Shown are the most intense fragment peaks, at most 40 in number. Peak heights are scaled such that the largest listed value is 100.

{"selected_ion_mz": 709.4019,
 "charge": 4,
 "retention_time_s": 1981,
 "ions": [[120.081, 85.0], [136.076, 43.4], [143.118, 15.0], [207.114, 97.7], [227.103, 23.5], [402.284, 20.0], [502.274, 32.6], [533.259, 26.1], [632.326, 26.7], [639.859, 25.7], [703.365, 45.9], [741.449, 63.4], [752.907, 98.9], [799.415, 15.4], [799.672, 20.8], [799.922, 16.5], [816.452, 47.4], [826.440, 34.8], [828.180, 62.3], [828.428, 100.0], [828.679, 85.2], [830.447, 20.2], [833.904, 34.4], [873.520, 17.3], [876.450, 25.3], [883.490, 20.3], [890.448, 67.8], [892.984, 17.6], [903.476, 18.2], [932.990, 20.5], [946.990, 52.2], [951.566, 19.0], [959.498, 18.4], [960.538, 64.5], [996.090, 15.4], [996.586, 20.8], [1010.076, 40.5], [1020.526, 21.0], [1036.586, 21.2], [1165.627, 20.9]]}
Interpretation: GIVLREPSVVAIQRDTGQVLAVGEEAK, probability 90%
Calculated monoisotopic mass: 2833.5662 Da
Source protein: Cell shape-determining protein MreB (mreB, A0A1M6FJQ7)
Observed mass: 2833.578 Da
Residues the ladder does not order: G1-V9, A11-Q18, G23-K27
Matched peaks: 143.118 [a2], 533.259 [y5], 632.326 [y6], 703.365 [y7], 799.415 [y8-17], 816.452 [y8], 892.984 [y17^2], 951.566 [b9], 960.538 [b18^2], 1010.076 [b19^2]

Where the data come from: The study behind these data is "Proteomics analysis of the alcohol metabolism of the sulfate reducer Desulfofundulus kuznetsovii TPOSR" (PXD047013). The sample under study is from Desulfofundulus sp. TPOSR. The protease used was trypsin. Instrument: Orbitrap Exploris 480 (fragmentation by HCD).